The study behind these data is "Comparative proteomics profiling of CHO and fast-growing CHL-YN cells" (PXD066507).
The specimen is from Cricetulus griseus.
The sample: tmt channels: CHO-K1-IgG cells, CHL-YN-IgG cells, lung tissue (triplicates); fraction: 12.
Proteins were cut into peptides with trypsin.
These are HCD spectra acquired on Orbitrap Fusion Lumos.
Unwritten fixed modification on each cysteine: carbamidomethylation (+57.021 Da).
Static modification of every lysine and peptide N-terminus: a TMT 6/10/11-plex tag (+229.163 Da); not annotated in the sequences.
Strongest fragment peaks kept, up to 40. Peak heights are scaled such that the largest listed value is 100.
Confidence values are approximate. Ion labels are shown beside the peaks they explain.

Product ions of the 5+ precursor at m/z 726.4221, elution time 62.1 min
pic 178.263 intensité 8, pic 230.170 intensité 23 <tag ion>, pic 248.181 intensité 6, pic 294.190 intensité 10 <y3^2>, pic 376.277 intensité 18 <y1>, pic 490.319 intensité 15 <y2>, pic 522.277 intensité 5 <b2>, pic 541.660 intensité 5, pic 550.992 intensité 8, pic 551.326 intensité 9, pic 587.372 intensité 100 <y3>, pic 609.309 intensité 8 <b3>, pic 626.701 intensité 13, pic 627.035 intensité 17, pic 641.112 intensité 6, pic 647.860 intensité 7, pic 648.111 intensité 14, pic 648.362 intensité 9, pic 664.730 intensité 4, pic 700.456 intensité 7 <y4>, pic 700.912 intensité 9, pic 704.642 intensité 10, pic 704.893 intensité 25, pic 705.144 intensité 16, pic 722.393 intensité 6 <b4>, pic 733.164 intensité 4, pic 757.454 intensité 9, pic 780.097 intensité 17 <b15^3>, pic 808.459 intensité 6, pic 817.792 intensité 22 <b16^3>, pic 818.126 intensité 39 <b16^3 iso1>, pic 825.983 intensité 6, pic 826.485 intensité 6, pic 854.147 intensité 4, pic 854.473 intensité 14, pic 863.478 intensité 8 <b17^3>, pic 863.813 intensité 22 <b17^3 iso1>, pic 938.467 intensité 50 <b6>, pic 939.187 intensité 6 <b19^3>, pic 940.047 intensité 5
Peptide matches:
1) YESLTDPSKLDSGKELHINIIPNK	0.50
2) YESLTDPSKLDSGKELHINLIPNK	0.50
Leucine and isoleucine cannot be told apart here.